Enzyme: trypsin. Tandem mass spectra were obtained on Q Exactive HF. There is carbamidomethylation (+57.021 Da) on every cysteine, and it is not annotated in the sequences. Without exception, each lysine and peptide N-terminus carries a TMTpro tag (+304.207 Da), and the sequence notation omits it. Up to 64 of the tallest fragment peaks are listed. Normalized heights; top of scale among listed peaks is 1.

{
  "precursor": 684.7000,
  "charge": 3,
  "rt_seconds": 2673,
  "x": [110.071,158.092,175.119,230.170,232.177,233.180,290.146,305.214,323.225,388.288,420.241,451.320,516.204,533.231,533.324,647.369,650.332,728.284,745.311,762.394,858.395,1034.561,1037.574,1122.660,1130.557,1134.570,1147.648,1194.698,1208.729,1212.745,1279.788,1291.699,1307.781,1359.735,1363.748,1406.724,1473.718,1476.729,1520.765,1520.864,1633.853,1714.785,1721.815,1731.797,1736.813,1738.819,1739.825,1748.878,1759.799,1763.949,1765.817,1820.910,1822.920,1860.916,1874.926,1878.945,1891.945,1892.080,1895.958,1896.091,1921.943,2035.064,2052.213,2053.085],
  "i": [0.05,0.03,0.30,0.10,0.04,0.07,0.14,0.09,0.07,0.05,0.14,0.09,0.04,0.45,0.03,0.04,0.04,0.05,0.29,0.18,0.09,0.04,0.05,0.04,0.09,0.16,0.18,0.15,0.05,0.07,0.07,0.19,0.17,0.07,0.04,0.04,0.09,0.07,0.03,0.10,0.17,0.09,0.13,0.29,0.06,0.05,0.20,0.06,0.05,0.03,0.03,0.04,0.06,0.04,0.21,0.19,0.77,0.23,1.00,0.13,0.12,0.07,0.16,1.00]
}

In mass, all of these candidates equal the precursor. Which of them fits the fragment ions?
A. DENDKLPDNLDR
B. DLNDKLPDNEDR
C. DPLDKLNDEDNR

B, which is DLNDKLPDNEDR. b and y ions matched: 3 for A, 11 for B and 4 for C.

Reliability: 99%
Interpreted peaks: y(4) (533.231); y(1) (175.119); y(6) (745.311); b(4) (762.394); b(6) (1307.781); b(5) (1194.698); y(2) (290.146); b(1) (420.241); intact tag (305.214); y(7) (858.395); a(6) (1279.788); y(6)-NH3 (728.284); b(3) (647.369); y(4)-NH3 (516.204); b(2) (533.324); y(1)-NH3 (158.092)